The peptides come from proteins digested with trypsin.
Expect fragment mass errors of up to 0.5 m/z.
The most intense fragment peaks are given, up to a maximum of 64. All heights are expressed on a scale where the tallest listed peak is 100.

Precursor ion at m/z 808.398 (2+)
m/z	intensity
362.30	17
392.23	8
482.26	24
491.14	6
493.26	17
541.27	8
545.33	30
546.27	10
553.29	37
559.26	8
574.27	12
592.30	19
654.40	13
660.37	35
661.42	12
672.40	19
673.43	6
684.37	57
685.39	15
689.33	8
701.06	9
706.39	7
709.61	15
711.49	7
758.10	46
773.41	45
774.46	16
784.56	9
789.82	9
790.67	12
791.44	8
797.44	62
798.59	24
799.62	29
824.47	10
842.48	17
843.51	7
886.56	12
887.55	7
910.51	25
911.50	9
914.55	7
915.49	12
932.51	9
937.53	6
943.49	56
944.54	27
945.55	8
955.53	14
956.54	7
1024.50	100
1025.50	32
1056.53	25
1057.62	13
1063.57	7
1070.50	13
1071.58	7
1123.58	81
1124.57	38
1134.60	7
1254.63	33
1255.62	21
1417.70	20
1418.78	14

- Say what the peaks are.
  482.26 -> y4 | 553.29 -> y5 +A | 684.37 -> y6 +M | 797.44 -> y7 +L | 910.51 -> y8 +L | 1024.50 -> y9 +N | 1123.58 -> y10 +V | 1254.63 -> y11 +M | 1417.70 -> y12 +Y | 709.61 -> y12++ | 758.10 -> y13++ +P | 362.30 -> b3 +TPY | 493.26 -> b4 +M | 592.30 -> b5 +V | 706.39 -> b6 +N | 932.51 -> b8 +LL | 1063.57 -> b9 +M | 1134.60 -> b10 +A | 574.27 -> b5-H2O | 689.33 -> b6-NH3 | 914.55 -> b8-H2O | 915.49 -> b8-NH3 | 799.62 -> precursor-H2O++ | 685.39 -> y6 isotope | 798.59 -> y7 isotope | 911.50 -> y8 isotope | 1025.50 -> y9 isotope | 1124.57 -> y10 isotope | 1255.62 -> y11 isotope | 1418.78 -> y12 isotope

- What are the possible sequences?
  1) TPYMVNLLMAGYDK, 0.99

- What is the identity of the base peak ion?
  The peak at m/z 1024.50 belongs to y9, i.e. the last 9 residues (NLLMAGYDK), charge 1+.

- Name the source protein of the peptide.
  Proteasome subunit beta (CGI_10003170, K1PDC6), residues 96 to 109 (other genes whose proteins hold it: 1).

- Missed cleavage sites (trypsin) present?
  No.